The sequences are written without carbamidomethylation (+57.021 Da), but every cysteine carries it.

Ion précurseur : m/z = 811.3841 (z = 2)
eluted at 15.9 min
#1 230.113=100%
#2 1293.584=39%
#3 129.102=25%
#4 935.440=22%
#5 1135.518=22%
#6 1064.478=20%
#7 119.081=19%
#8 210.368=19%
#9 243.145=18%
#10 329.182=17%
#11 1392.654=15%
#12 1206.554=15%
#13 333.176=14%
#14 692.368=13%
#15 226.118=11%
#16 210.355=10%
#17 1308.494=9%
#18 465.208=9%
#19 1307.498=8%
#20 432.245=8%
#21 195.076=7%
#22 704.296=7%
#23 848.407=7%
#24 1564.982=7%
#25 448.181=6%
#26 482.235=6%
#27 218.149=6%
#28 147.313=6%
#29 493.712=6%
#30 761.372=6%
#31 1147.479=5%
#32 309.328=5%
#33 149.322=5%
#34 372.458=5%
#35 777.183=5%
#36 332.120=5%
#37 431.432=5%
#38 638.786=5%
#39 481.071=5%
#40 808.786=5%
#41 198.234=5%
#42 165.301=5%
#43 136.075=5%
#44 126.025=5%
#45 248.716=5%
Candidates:
#1 TQVSAAESSNTNVDAK (very strong, 99%)
Molecular formula: C64H108N20O29
Calculated monoisotopic mass: 1620.7591 Da
Backbone bonds with an ion: 11 of 15
Ion assignments: 129.10 y1-H2O, 218.15 y2, 230.11 b2, 329.18 b3, 333.18 y3, 432.25 y4, 638.79 y13-NH3++, 761.37 y7, 848.41 y8, 935.44 y9, 1064.48 y10, 1135.52 y11, 1206.55 y12, 1293.58 y13, 1392.65 y14

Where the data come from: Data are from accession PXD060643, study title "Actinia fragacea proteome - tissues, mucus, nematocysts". The sample material stems from Actinia fragacea. Proteins were cut into peptides with trypsin. The spectra were recorded on Q Exactive HF.